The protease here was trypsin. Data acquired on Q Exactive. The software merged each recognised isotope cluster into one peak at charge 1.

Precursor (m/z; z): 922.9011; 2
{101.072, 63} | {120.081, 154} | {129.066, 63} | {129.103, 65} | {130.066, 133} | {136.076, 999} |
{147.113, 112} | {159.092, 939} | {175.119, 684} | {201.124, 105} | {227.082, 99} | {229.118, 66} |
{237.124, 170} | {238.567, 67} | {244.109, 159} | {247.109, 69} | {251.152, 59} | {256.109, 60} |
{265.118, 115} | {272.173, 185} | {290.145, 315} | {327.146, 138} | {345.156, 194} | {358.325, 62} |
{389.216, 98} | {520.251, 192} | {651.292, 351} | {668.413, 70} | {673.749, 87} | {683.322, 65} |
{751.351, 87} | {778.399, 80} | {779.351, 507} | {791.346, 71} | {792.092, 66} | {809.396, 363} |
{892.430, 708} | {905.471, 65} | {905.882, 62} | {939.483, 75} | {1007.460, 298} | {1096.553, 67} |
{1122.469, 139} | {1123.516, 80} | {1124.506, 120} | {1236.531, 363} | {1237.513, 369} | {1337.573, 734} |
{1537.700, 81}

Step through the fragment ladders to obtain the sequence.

Converting the precursor at m/z 922.9011 (2+) to neutral mass gives 1843.788 Da.

y ions in order from the C-terminus, measured from water plus a proton (19.018):
y1 175.119: +156.101 = R
y2 290.145: +115.026 = D
y3 389.216: +99.071 = V
y4 520.251: +131.035 = M
y5 651.292: +131.041 = M
y6 779.351: +128.059 = Q
y7 892.430: +113.079 = L/I
y8 1007.460: +115.030 = D
y10 1236.531: +229.071 = possibly D + N (order not shown)
y11 1337.573: +101.042 = T
Remainder from the last y ion to MH+: 507.22 = unidentified residues

From a start of one proton (1.007), the b ions read from the N-terminal end:
b2 244.109: +243.102 = possibly D + Q, or E + N, or G + W (order not shown)
b3 345.156: +101.047 = T

Joining the ladders at b 345.156 and y 1337.573: 163.07 = Y

Combined: [243.102 Da]TYT[229.071 Da]DLQMMVDR. These steps give only the mass of each gap. Each L may be isoleucine.

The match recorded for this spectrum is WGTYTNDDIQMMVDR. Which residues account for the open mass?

243.102 Da is WG, whose residues add up to 243.101.
229.071 Da is ND, whose residues add up to 229.070.
Peptide mass: 1843.787 Da (calculated).

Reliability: 0.99
Peak labels: {"101.072": "imm Q", "136.076": "imm Y", "159.092": "imm W", "175.119": "y1", "201.124": "DI-CO internal", "229.118": "DI internal", "237.124": "TY-CO internal", "244.109": "b2", "247.109": "TY-H2O internal", "265.118": "TY internal", "290.145": "y2", "327.146": "b3-H2O", "345.156": "b3", "389.216": "y3", "520.251": "y4", "651.292": "y5", "779.351": "y6", "892.430": "y7", "1007.460": "y8", "1236.531": "y10", "1337.573": "y11"}